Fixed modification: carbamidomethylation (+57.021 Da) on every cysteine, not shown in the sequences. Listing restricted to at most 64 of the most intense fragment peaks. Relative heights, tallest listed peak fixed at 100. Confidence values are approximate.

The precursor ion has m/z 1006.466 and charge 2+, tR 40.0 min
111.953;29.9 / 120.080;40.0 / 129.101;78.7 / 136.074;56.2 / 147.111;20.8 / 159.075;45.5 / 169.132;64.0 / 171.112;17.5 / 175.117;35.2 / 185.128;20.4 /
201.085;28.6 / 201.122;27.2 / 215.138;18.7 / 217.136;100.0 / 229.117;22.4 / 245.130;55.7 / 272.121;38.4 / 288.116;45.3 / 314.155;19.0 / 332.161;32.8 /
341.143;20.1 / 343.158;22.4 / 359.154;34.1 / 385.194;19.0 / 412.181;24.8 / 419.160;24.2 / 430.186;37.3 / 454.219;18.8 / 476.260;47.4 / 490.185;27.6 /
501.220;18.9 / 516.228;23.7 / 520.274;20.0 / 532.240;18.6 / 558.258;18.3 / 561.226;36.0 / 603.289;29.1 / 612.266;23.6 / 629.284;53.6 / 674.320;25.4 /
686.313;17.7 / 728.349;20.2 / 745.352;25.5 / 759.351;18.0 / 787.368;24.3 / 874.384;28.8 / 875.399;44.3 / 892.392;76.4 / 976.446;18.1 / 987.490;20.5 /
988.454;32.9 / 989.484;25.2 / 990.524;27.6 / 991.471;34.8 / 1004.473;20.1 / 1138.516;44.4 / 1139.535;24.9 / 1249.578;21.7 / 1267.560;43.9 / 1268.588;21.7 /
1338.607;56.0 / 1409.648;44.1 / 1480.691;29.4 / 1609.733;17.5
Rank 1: IMSAEAAAEFVKDGDNVGTS - 99%
Monoisotopic mass: 2010.9204 Da
Share of listed intensity explained: 48%
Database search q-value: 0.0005
Assigned peaks: {"immonium F": 120.080, "a2": 217.136, "b2": 245.130, "int. AEA": 272.121, "int. SAE": 288.116, "b3-H2O": 314.155, "b3": 332.161, "int. AEAA": 343.158, "int. SAEA": 359.154, "b4-H2O": 385.194, "int. MSAE": 419.160, "b5": 532.240, "b6": 603.289, "b7": 674.320, "b8": 745.352, "b15-H2O²⁺": 759.351, "b9": 874.384, "y18-H2O²⁺": 875.399, "y9": 892.392, "y10": 991.471, "y11": 1138.516, "y12-H2O": 1249.578, "y12": 1267.560, "y13": 1338.607, "y14": 1409.648, "y15": 1480.691, "y16": 1609.733}

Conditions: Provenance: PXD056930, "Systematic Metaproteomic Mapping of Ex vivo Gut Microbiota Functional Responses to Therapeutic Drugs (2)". Sample details: organism: human gut metagenome; material: feces (ex vivo cultured gut microbiota). The digesting enzyme was trypsin. Peptides were fragmented with HCD and the spectra were recorded on Orbitrap Exploris 480.